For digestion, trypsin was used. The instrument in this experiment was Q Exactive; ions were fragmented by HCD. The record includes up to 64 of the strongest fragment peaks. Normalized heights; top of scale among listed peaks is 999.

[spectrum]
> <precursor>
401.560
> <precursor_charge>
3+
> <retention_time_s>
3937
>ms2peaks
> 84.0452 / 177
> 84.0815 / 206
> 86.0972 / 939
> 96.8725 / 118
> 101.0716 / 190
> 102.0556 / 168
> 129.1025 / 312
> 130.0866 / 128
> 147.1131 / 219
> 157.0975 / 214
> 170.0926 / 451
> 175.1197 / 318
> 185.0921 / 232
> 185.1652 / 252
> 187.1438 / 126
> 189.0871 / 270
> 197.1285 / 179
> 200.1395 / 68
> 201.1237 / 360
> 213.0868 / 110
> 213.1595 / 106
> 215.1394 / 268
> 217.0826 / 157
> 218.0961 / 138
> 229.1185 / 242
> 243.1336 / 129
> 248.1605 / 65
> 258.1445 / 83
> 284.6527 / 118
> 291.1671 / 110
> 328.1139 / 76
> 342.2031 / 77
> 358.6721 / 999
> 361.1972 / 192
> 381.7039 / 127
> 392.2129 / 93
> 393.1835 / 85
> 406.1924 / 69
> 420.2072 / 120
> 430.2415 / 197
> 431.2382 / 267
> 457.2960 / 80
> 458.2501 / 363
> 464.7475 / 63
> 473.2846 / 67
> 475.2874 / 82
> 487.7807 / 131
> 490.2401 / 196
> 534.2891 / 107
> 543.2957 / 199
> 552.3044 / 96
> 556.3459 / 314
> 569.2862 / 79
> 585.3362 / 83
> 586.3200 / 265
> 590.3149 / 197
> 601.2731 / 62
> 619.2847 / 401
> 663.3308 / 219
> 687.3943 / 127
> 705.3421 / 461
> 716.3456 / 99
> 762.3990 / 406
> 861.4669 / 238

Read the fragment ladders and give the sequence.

Precursor m/z 401.560 at 3+ works out to 1201.658 Da neutral mass.

Series: y; read from: C-terminus; start: water plus a proton (19.018):
y1 147.1131: +128.0953 = K
y3 291.1671: +144.0540 = a gap that may be G + S (this step gives no order)
y4 406.1924: +115.0253 = D
y5 534.2891: +128.0967 = K
y6 663.3308: +129.0417 = E
y7 762.3990: +99.0682 = V
y8 861.4669: +99.0679 = V
Subtract the last y ion from the whole peptide (MH+): 341.20 = an unread stretch

b-ion ladder, read starting at the N-terminus, from a single proton (1.007):
b2 229.1185: +228.1112 = a gap that may be D + L/I, or E + V, or M + P (this step gives no order)
b3 342.2031: +113.0846 = L/I

Partial sequence: [gap 228.1112]LVVEKD[gap 144.0540]K. Leu and Ile weigh the same, so both are written L.

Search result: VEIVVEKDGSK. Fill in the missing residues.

228.1112 Da is VE, whose residues add up to 228.111.
144.0540 Da is GS, whose residues add up to 144.053.
Calculated mass 1201.655 Da; observed 1201.658 Da.

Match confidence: very strong, 99%
Annotated peaks:
84.0452,E-H2O immonium
84.0815,K-NH3 immonium
86.0972,L/I immonium
102.0556,E immonium
129.1025,y1-H2O
130.0866,y1-NH3
147.1131,y1
201.1237,a2
229.1185,b2
291.1671,y3
342.2031,b3
381.7039,y7²⁺
406.1924,y4
431.2382,y8²⁺
487.7807,y9²⁺
534.2891,y5
543.2957,y10-H2O²⁺
552.3044,y10²⁺
663.3308,y6
762.3990,y7
861.4669,y8